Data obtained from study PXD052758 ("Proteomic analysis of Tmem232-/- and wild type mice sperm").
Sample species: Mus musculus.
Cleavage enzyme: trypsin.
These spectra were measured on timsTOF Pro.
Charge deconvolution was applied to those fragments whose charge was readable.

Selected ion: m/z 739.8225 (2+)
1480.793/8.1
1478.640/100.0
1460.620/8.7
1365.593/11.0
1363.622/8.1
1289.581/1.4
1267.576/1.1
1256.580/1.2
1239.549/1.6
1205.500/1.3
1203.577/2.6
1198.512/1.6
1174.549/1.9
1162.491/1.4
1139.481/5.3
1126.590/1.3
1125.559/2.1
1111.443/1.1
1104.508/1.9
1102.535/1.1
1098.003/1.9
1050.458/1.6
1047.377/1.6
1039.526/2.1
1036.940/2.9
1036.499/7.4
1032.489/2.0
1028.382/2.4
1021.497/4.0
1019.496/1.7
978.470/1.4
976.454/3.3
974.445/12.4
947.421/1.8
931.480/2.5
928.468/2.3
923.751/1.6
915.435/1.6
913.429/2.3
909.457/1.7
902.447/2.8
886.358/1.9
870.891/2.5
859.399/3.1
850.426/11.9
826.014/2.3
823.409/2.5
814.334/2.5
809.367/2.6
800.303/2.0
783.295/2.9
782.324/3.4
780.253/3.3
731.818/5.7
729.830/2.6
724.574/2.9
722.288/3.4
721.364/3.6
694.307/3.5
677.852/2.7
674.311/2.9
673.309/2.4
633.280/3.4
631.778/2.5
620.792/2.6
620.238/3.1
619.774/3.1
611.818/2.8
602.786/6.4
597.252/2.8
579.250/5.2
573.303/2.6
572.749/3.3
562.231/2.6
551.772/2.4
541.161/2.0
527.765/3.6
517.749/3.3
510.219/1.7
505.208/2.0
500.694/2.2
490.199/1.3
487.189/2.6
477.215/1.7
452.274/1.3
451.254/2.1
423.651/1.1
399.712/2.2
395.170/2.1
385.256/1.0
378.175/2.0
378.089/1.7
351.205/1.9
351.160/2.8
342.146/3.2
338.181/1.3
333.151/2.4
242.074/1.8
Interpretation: DC[Carbamidomethyl]TKDC[Carbamidomethyl]TFIYR, 90%
Mods: carbamidomethylation on C2 and carbamidomethylation on C6
Elemental formula: C62H95N17O21S2
Theoretical neutral mass: 1477.6330 Da
Precursor error: -1.7 ppm
Explained intensity: 39%
Source protein: Glycosylphosphatidylinositol anchored molecule like 2 (Gml2, G5E8L7)
Taxon: Mus musculus
Precursor neutral mass: 1477.630 Da
Residues whose order the peaks leave open: T7-F8, Y10-R11
Ion assignments: y2 +YR at 338.181, y6 at 859.399, y7 +D at 974.445, y8 +K at 1102.535, y8^2 at 551.772, y9 +T at 1203.577, y10 +C[Carbamidomethyl] at 1363.622, b4 at 505.208, b5 +D at 620.238, b6 +C[Carbamidomethyl] at 780.253, b8 +TF at 1028.382, y10-H2O^2 at 673.309, b4-H2O at 487.189, b9-H2O^2 at 562.231, a4 at 477.215, precursor at 1478.640